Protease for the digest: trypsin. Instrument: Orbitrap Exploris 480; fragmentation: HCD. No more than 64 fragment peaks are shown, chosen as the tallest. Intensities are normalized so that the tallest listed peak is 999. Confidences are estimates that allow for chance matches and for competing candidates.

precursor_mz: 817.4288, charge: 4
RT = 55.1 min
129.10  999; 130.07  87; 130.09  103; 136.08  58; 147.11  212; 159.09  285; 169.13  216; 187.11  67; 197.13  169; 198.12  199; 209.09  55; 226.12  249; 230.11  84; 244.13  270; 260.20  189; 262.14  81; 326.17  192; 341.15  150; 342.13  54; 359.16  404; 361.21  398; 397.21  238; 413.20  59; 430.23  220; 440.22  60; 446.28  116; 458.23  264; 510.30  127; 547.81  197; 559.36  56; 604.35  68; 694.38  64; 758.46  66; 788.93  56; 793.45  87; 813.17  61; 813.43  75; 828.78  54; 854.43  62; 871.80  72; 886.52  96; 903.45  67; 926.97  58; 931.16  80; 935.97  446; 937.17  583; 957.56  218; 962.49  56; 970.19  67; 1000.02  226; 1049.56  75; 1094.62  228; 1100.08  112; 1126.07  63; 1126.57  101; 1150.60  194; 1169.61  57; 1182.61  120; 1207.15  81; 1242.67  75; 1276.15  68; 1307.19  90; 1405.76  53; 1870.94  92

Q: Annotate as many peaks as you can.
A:
m/z 147.11: y1 +K
m/z 260.20: y2 +L
m/z 446.28: y3 +W
m/z 559.36: y4 +L
m/z 758.46: y6 +AQ
m/z 886.52: y7 +Q
m/z 957.56: y8 +A
m/z 1094.62: y9 +H
m/z 547.81: y9++
m/z 604.35: y10++ +I
m/z 1870.94: y15
m/z 935.97: y15++
m/z 1000.02: y16++ +K
m/z 1049.56: y17++ +V
m/z 1100.08: y18++ +T
m/z 1150.60: y19++ +T
m/z 1207.15: y20++ +L
m/z 1242.67: y21++ +A
m/z 828.78: y21+++
m/z 1307.19: y22++ +E
m/z 871.80: y22+++
m/z 937.17: y24+++ +PV
m/z 970.19: y25+++ +V
m/z 244.13: b2 +N[Deamidated]K
m/z 359.16: b3 +D
m/z 458.23: b4 +V
m/z 854.43: b8
m/z 1169.61: b11 +LTT
m/z 903.45: b24+++
m/z 129.10: y1-H2O
m/z 130.09: y1-NH3
m/z 926.97: y15-H2O++
m/z 226.12: b2-H2O
m/z 341.15: b3-H2O
m/z 342.13: b3-NH3
m/z 440.22: b4-H2O
m/z 430.23: a4
m/z 813.17: precursor-NH3++++
m/z 169.13: int. VP-CO
m/z 197.13: int. VP
m/z 326.17: int. PVE
m/z 397.21: int. PVEA
m/z 510.30: int. PVEAL
m/z 136.08: immonium Y
m/z 159.09: immonium W
m/z 813.43: precursor-NH3++++ isotope

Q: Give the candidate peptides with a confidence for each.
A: N[Deamidated]KDVPVEALTTVKPYC[Carbamidomethyl]NEIHAQAQLWLK
Probability: 0.95

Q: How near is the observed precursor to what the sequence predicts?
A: Referenced to the computed m/z of 817.4274, the error is +1.7 ppm.

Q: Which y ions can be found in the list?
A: y1, y2, y3, y4, y6, y7, y8, y9, y10, y15, y16, y17, y18, y19, y20, y21, y22, y24 and y25.

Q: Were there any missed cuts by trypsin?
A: Missed cleavage count: 1; located after K2.

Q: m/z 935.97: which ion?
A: The peak at m/z 935.97 is the ion y15++, which here means the last 15 residues (PYCNEIHAQAQLWLK), charge 2+.